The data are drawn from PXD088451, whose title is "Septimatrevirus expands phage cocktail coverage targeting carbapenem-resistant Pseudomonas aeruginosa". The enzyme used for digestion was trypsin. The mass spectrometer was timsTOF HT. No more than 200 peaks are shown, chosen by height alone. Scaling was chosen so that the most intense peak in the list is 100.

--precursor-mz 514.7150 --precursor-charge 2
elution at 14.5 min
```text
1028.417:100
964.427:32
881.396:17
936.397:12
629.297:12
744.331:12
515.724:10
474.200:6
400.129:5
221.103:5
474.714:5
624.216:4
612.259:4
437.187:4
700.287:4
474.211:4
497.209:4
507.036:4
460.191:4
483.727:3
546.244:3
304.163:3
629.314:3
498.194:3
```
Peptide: M[+15.9949]HDSHTER - firm
Modifications: oxidation on M1
Chemical formula: C39H61N15O16S
Calculated mass: 1027.4141 Da
Bonds covered: 5 of 7
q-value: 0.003
Neutral mass: 1027.415 Da
Fragment assignments: {"1028.417": "prec", "881.396": "y7", "629.297": "y5", "744.331": "y6", "400.129": "b3", "221.103": "b2-CH4SO", "624.216": "b5", "304.163": "y2"}